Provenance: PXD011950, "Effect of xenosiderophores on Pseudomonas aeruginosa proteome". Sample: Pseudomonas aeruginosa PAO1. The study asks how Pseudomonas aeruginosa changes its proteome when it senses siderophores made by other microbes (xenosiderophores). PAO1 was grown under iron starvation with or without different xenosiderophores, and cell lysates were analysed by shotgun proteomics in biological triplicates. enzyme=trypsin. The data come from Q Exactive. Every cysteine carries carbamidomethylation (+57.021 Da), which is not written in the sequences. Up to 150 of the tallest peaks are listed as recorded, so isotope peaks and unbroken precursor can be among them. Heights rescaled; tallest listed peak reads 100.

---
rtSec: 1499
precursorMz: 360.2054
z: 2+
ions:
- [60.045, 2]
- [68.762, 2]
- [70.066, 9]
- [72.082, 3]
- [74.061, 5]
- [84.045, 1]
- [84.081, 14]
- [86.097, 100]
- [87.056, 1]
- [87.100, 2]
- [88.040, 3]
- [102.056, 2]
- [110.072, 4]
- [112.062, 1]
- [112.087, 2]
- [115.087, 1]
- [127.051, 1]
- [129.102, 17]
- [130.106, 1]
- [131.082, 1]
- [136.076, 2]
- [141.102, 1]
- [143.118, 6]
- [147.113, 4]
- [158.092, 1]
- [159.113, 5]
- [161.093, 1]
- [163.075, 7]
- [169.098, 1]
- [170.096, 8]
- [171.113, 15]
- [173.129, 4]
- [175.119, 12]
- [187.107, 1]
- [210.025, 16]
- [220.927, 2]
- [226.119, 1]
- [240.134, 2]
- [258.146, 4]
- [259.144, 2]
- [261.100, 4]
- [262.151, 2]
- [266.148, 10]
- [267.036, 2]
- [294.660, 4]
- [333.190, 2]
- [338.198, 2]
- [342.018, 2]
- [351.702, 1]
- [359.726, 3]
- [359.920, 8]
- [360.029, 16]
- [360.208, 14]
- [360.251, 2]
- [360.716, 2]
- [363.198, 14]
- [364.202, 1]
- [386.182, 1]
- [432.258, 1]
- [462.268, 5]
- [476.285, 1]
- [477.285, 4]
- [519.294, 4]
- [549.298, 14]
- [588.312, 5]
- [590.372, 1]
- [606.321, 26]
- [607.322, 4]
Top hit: LGSVTSR
Match probability: 99%
Modified residues: none
Molecular formula: C29H54N10O11
Theoretical neutral mass: 718.3974 Da
Matched intensity: 62%
Bond coverage: 6 of 6
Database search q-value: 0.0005
Protein match: Methyl-accepting chemotaxis protein PctC (pctC, Q9HW93)
Observed mass: 718.396 Da
Identified fragments: y1+ = 175.119, y2+ = 262.151, y3+ = 363.198, y4+ = 462.268, y5+ = 549.298, y6+ = 606.321, b2+ = 171.113, b3+ = 258.146, y1-NH3+ = 158.092, y5-H2O++ = 266.148, y6-H2O+ = 588.312, y6-H2O++ = 294.660, b3-H2O+ = 240.134, a2+ = 143.118, precursor++ = 360.208, internal SV-CO = 159.113, internal SV-H2O = 169.098, internal SV = 187.107, immonium S = 60.045, immonium V = 72.082, immonium T = 74.061, immonium L/I = 86.097, immonium R-NH3 = 112.087, immonium L/I isotope = 87.100, y3+ isotope = 364.202, y6+ isotope = 607.322